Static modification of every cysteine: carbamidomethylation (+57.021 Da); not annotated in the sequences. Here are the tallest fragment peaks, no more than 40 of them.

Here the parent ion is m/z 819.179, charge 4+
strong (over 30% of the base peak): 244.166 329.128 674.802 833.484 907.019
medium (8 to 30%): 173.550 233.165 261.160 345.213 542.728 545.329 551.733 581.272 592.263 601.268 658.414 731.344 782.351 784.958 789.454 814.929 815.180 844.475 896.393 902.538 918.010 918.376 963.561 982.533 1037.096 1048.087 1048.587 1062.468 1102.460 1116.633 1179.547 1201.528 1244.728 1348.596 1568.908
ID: CPAPNLEGGPSVFIFPPNIKDVLMISLTPK with a sodium ion in place of a proton (+21.982 Da); the site is not settled
Estimated confidence: strong
Alternatives: nothing close
Assignments:
| m/z | ion |
|---|---|
| 244.166 | y2 |
| 345.213 | y3 |
| 545.329 | y5 |
| 658.414 | y6 |
| 789.454 | y7 |
| 902.538 | y8 |
| 1116.633 | y10 |
| 1244.728 | y11 |
| 1568.908 | y14 |
| 784.958 | y14++ |
| 833.484 | y15++ |
| 907.019 | y16++ |
| 963.561 | y17++ |
| 1037.096 | y18++ |
| 982.533 | y27+++ |
| 329.128 | b3 |
| 918.376 | b9 |
| 1102.460 | b11 |
| 1201.528 | b12 |
| 1348.596 | b13 |
| 814.929 | precursor-NH3++++ |
| 233.165 | int(FI-CO) |
| 261.160 | int(FI) |
| 815.180 | precursor-NH3++++ M+1 |

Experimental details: Sample: Mus musculus. The sample: material: macrophage protein extract; treatment: LPS stimulation overnight; dose: 500 ng/ml LPS; extract: immunoprecipitation with biotinylated monoclonal antibody. The proteins underwent trypsin digestion. Fragmentation by HCD; spectra measured on Orbitrap Fusion Lumos.